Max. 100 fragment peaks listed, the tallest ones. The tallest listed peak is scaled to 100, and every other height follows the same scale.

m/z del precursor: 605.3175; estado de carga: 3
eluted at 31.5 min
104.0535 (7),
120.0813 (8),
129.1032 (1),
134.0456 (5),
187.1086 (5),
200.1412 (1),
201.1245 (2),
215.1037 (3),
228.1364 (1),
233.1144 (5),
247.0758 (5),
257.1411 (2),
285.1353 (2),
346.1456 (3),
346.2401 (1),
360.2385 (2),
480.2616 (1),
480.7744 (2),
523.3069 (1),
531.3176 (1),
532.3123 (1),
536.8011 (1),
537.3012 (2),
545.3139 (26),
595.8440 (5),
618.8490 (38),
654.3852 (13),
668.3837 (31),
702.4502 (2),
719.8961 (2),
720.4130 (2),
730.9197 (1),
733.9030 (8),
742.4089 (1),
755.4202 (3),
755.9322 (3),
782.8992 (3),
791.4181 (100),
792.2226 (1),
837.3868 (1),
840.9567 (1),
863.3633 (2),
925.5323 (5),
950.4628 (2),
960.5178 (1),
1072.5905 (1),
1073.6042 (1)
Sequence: RRPVPIPGSEFVMDVD, probability 90%
Theoretical neutral mass: 1812.9193 Da
Mass error: +6.3 ppm
Matched intensity: 78%
Cleavage: one end was not made by the enzyme
Identified fragments:
134.0456 y1
233.1144 y2
360.2385 b6++
545.3139 b10++
618.8490 b11++
668.3837 b12++
733.9030 b13++
791.4181 b14++
840.9567 b15++
215.1037 y2-H2O
702.4502 b6-NH3
1072.5905 b10-NH3
536.8011 b10-NH3++
782.8992 b14-NH3++
247.0758 int. MD
346.1456 int. VMD
104.0535 Imm-M
120.0813 Imm-F

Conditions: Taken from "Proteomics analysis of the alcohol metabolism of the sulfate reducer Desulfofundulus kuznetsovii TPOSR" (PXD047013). Sample origin: Desulfofundulus sp. TPOSR. Experimental condition: strain: TPOSR (DSM 110707); genome: GCF_011393055.1; material: cells; time: mid-exponential phase. Digestion enzyme: trypsin. Peptides were fragmented with HCD and the spectra were recorded on Orbitrap Exploris 480.